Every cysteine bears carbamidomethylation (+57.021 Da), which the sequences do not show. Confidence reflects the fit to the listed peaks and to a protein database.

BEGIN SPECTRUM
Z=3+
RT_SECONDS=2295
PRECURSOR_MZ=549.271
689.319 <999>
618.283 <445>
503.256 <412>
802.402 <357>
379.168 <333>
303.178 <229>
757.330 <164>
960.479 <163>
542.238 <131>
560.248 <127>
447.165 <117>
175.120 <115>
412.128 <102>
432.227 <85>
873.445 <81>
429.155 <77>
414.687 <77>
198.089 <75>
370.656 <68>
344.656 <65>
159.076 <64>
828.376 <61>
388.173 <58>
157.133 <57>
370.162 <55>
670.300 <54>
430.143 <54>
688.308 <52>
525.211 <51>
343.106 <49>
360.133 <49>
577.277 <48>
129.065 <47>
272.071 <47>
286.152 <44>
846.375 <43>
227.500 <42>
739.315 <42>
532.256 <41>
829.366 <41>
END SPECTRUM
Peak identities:
* 175.120 = y1 +R
* 303.178 = y2 +Q
* 503.256 = y4 +AE
* 618.283 = y5 +D
* 689.319 = y6 +A
* 802.402 = y7 +I
* 873.445 = y8 +A
* 360.133 = b3 +QCA
* 286.152 = y2-17
* 272.071 = b2-17
* 343.106 = b3-17
ID: QCATLQAAIADAEQR
How sure: near certain, 99%
Monoisotopic mass: 1644.7890 Da
Matched intensity: 54%
Cleavages seen: 8 of 14
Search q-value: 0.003
Protein match: IF rod domain-containing protein (KRT2, E1B991)
Residues: 379-393
Neutral mass: 1644.791 Da

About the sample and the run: The sample derives from Bos taurus. enzyme=trypsin. Tandem mass spectra were obtained on Q Exactive HF by means of HCD fragmentation.